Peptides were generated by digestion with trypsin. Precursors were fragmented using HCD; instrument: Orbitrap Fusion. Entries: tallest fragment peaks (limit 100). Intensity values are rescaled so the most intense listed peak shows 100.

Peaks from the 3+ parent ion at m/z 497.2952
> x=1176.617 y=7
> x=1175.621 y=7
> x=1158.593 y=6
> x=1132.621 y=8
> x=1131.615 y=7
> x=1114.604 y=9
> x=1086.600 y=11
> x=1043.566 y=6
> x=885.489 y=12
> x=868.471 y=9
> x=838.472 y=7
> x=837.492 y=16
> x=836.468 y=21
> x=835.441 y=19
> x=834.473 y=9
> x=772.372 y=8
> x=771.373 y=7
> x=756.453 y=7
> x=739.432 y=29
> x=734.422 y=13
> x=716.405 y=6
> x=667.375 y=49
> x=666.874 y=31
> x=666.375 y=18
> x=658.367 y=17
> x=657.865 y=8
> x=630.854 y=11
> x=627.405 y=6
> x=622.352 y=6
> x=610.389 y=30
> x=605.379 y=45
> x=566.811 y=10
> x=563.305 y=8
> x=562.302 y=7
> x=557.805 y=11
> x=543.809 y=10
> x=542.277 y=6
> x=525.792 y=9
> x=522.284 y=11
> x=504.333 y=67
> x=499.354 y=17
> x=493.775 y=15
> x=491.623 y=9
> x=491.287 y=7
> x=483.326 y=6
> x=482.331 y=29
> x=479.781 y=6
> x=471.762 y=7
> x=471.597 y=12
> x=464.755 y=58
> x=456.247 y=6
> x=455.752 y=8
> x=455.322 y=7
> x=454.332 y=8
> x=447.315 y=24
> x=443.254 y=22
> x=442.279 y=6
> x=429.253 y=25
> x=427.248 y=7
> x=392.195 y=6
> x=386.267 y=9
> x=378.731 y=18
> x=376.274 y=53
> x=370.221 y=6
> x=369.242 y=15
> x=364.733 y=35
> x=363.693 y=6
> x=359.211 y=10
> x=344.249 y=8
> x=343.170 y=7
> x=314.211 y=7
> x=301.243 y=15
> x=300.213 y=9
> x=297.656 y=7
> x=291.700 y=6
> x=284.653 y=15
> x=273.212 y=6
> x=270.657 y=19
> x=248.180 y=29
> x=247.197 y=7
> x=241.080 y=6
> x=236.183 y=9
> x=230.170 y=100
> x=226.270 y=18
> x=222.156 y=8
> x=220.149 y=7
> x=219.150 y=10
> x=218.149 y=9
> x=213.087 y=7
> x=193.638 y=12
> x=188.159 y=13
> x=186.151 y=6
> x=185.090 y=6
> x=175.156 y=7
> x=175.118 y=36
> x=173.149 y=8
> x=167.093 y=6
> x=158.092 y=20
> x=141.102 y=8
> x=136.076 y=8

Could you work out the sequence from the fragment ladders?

Charge 3+ and m/z 497.2952 put the neutral mass of the precursor at 1488.864 Da.

For the y series, read from the C-terminus and start from water plus a proton (19.018):
y1 376.274: +357.256 = K(+229.16)
y2 447.315: +71.041 = A
y3 504.333: +57.018 = G
y4 605.379: +101.046 = T
y5 734.422: +129.043 = E
MH+ - last y ion: 755.45 = residues not identified by this step

b ions read from the N-terminal end; the starting point is a proton (1.007):
b1 386.267: +385.260 = R with the terminal +229.16
b2 499.354: +113.087 = L/I
b4 756.453: +257.099 = perhaps A + W, or C(+57.02) + P, or E + Q (order unknown)
b5 885.489: +129.036 = E
b7 1043.566: +158.077 = perhaps A + S, or G + T (order unknown)
b8 1114.604: +71.038 = A
What remains between the final b ion and the whole peptide (MH+, less water)? 357.26 = K(+229.16)

These singly charged ions give only part of the sequence: [TMT6plex]-RL(257.099 Da)ETGAK[TMT6plex]. L stands for leucine or isoleucine, which have the same mass.

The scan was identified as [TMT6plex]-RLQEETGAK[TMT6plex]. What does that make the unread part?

257.099 = QE (calculated 257.101)
Peptide mass: 1488.867 Da (calculated).

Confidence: 0.99
Interpreted peaks:
193.64  b1^2
230.17  tag ion
314.21  b3^2
370.22  b4-NH3^2
376.27  y1
378.73  b4^2
386.27  b1
443.25  b5^2
447.32  y2
482.33  b2-NH3
491.29  p-H2O^3
491.62  p-NH3^3
493.78  b6^2
499.35  b2
504.33  y3
522.28  b7^2
557.81  b8^2
605.38  y4
610.39  b3-NH3
716.41  y5-H2O
734.42  y5
739.43  b4-NH3
756.45  b4
868.47  b5-NH3
885.49  b5
1043.57  b7
1086.60  y8-H2O
1114.60  b8